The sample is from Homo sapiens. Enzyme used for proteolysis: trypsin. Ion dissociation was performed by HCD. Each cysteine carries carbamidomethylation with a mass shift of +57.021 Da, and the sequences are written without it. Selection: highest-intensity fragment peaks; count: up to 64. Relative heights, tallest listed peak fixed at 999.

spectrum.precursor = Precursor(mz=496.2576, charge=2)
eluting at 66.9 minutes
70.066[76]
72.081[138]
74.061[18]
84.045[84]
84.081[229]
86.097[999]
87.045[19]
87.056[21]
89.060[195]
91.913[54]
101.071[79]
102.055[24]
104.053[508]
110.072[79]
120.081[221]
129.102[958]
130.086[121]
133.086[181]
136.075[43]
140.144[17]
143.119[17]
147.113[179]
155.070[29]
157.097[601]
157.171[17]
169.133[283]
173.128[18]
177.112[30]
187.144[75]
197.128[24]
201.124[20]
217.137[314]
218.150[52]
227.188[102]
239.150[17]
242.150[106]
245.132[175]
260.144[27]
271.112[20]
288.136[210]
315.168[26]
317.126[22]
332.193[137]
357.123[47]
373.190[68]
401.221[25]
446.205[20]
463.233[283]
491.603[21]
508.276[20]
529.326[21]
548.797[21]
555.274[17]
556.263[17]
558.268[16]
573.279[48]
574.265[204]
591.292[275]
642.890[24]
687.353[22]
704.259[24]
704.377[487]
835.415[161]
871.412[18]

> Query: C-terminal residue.
Lysine, K.

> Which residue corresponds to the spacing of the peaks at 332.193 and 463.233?
For a gap of 131.040, the match is methionine (M), with residue mass 131.040.

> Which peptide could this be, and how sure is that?
(+43.01)-LMLQMNAK
ID confidence: 99%

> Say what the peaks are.
147.113 = y1 | 218.150 = y2 | 332.193 = y3 | 463.233 = y4 | 591.292 = y5 | 704.377 = y6 | 835.415 = y7 | 157.097 = b1 | 288.136 = b2 | 401.221 = b3 | 130.086 = y1-NH3 | 201.124 = y2-NH3 | 315.168 = y3-NH3 | 446.205 = y4-NH3 | 574.265 = y5-NH3 | 687.353 = y6-NH3 | 129.102 = a1 | 260.144 = a2 | 217.137 = internal ML-CO | 242.150 = internal LQ | 245.132 = internal ML | 317.126 = internal MNA | 373.190 = internal MLQ | 84.045 = Q-NH3 immonium | 84.081 = K-NH3 immonium | 86.097 = L/I immonium | 87.056 = N immonium | 101.071 = Q immonium | 104.053 = M immonium

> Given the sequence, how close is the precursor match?
Referenced to the computed m/z of 496.2568, the error is +1.6 ppm.

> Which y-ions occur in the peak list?
y1, y2, y3, y4, y5, y6 and y7.

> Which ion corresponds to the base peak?
mz=86.097; ion=L/I immonium; description=the immonium ion of leucine or isoleucine

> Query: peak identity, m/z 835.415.
It is y7 at m/z 835.415: the last 7 residues (MLQMNAK), charge 1+.